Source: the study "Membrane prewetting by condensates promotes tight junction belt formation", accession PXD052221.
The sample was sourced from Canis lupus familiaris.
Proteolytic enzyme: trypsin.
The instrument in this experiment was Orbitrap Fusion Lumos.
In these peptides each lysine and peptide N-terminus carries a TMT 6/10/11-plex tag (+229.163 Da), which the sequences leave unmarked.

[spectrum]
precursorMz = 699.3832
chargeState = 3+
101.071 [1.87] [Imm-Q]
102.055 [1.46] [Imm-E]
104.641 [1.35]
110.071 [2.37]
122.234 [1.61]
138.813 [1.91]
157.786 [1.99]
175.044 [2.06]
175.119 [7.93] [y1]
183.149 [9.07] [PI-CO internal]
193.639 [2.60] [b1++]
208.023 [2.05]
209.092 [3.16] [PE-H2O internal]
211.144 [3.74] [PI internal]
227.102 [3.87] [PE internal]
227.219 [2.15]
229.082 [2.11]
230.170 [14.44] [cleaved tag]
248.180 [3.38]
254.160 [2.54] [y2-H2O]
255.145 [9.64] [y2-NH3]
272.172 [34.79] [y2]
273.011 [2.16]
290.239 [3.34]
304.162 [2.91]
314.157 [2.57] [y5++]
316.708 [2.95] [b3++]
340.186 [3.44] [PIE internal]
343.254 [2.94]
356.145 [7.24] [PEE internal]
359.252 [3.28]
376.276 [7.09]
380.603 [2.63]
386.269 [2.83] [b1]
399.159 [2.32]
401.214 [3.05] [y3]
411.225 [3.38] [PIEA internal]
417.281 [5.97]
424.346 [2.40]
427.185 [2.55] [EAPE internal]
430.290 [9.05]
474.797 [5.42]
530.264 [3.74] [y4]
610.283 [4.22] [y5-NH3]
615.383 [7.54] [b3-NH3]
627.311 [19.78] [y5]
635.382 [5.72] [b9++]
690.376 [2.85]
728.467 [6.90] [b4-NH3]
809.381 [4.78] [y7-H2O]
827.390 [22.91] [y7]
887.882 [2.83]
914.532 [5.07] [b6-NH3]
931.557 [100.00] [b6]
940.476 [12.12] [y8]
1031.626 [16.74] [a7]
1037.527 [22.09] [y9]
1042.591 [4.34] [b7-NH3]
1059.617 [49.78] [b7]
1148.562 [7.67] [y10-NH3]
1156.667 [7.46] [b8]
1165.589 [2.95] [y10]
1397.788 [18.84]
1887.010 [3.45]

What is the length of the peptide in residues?
Its length is 16 residues.

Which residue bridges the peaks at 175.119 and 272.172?
The distance between the peaks is 97.053, which fits the residue mass of proline (P), 97.053.

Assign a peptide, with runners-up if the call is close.
RVFLADQPIEAPEEPR
Chance of being right: 99%
Competing matches: none close

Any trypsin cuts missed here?
Number missed: 1, directly after R1.

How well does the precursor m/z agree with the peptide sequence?
The mass error is +0.6 ppm, as the calculated m/z is 699.3828.

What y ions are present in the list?
y1, y2, y3, y4, y5, y7, y8, y9 and y10.

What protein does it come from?
Utrophin (Q5JCF5), residues 2624 to 2639; number of other genes with the same peptide: 1.